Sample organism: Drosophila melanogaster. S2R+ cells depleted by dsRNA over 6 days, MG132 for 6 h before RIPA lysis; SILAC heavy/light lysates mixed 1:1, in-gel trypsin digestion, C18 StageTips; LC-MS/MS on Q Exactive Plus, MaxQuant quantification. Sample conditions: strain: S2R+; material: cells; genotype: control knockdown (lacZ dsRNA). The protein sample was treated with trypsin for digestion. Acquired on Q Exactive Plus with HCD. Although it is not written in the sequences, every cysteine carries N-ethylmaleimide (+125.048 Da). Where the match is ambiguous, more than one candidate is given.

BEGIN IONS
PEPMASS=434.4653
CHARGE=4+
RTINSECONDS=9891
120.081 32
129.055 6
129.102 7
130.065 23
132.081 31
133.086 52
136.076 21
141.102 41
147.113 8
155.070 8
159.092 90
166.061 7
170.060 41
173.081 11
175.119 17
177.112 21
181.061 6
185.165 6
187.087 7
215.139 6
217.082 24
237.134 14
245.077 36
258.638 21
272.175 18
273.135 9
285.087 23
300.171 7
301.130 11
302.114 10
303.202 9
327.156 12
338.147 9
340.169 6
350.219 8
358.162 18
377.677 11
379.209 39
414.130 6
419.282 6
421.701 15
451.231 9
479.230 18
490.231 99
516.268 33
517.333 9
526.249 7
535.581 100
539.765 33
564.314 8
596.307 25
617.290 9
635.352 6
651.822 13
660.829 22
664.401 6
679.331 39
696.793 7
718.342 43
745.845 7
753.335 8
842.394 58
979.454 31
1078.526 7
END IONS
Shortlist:
1. IWDELVHYYHGFR (0.99)
Mods: none
Formula: C84H111N21O20
Bond coverage: 10 of 12
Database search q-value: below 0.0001
Protein match: Mitochondrial proton/calcium exchanger protein (Letm1, P91927)
Protein's organism: Drosophila melanogaster
Precursor neutral mass: 1733.832 Da
Order not shown by the fragments: I1-W2, G11-F12
Peaks accounted for: imm(F) at 120.081, imm(Y) at 136.076, imm(W) at 159.092, y(1) at 175.119, int(DE-CO) at 217.082, int(VH) at 237.134, int(DE) at 245.077, y(4)^2+ at 258.638, a(2) at 272.175, int(HY-CO) at 273.135, b(2) at 300.171, int(HY) at 301.130, int(WD) at 302.114, y(7)^3+ at 327.156, y(5)^2+ at 340.169, int(LVH) at 350.219, int(DEL) at 358.162, y(3) at 379.209, y(6)^2+ at 421.701, y(11)^3+ at 479.230, y(7)^2+ at 490.231, y(4) at 516.268, y(8)^2+ at 539.765, y(9)^2+ at 596.307, y(10)-H2O^2+ at 651.822, y(10)^2+ at 660.829, y(5) at 679.331, y(11)^2+ at 718.342, y(6) at 842.394, y(7) at 979.454, y(8) at 1078.526